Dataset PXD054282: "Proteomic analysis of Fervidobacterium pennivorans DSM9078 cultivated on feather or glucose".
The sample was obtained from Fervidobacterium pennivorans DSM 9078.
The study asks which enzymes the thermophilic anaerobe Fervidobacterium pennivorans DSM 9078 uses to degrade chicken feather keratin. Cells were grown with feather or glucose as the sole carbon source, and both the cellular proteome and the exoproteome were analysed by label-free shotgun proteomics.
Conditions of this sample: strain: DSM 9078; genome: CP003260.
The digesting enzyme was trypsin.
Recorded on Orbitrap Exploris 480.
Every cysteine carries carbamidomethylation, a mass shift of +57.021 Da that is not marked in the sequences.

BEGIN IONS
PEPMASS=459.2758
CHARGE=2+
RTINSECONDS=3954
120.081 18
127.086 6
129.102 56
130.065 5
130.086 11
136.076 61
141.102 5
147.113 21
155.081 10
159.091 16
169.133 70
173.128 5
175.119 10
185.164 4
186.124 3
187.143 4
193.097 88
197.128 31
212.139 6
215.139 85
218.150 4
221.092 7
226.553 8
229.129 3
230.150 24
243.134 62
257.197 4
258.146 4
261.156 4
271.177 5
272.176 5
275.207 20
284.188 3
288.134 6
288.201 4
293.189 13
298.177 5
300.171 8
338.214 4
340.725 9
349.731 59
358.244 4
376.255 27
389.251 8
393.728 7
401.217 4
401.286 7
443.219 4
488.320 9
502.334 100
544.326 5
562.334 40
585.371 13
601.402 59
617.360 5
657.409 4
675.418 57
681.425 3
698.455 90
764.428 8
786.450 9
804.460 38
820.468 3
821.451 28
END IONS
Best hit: LEIWTKK
Reliability: high, 99%
Theoretical neutral mass: 916.5382 Da | Share of listed intensity explained: 36% | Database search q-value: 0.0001 | Taxon: Fervidobacterium pennivorans | Measured neutral mass: 916.537 Da | Termini: one end was not made by the enzyme | Order not fixed by the main ion series: none
Fragment ions: 215.139 -> a2 | 243.134 -> b2 | 675.418 -> y5 | 129.102 -> y1-H2O | 562.334 -> y4 | 804.460 -> y6 | 376.255 -> y3 | 147.113 -> y1 | 275.207 -> y2 | 159.091 -> Imm-W | 130.086 -> y1-NH3 | 786.450 -> y6-H2O | 393.728 -> y6-H2O++ | 544.326 -> y4-H2O | 401.217 -> IWT internal | 657.409 -> y5-H2O | 338.214 -> y5++ | 358.244 -> y3-H2O | 257.197 -> y2-H2O